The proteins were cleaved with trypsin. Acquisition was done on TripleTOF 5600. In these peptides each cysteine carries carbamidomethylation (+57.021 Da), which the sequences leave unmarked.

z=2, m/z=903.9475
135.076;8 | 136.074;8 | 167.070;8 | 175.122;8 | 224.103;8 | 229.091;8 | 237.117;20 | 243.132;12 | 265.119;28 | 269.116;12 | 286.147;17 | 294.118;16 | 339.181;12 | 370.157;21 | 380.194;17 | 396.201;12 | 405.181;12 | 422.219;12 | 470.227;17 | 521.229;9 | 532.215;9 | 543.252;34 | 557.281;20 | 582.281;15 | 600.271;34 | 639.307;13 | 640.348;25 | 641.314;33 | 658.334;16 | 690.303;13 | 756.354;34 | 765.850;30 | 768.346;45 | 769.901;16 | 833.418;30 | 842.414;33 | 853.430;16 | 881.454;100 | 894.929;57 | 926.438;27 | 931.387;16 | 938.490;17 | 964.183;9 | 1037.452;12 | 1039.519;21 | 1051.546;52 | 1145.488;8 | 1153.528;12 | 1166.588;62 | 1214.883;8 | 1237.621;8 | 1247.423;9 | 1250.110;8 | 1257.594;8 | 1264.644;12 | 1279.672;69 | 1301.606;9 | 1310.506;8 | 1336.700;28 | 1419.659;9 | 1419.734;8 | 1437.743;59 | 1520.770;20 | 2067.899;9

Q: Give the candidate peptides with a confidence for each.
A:
1. GGNKGEGPAIGIDLGTTYS (very strong, 99%)

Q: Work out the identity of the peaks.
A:
* 136.074 = imm(Y)
* 229.091 = b(3)
* 265.119 = int. TY
* 269.116 = y(2)
* 339.181 = b(4)-H2O
* 370.157 = y(3)
* 396.201 = b(5)-H2O
* 543.252 = b(6)
* 600.271 = b(7)
* 640.348 = b(14)^2+
* 641.314 = y(6)
* 756.354 = y(7)
* 769.901 = b(17)^2+
* 842.414 = b(18)-H2O^2+
* 881.454 = b(10)
* 894.929 = precursor-H2O^2+
* 926.438 = y(9)
* 1039.519 = y(10)
* 1051.546 = b(12)
* 1166.588 = b(13)
* 1264.644 = y(13)
* 1279.672 = b(14)
* 1336.700 = b(15)
* 1419.734 = b(16)-H2O
* 1437.743 = b(16)
* 1520.770 = b(17)-H2O

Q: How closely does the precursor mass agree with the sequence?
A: +0.5 ppm, based on a calculated m/z of 903.9471.

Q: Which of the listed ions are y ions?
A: y2, y3, y6, y7, y9, y10 and y13.

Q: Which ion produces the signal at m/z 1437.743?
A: m/z 1437.743 is labelled b(16), which refers to the first 16 residues (GGNKGEGPAIGIDLGT), charge 1+.

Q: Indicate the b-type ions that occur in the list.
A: b3, b6, b7, b10, b12, b13, b14, b15, b16 and b17.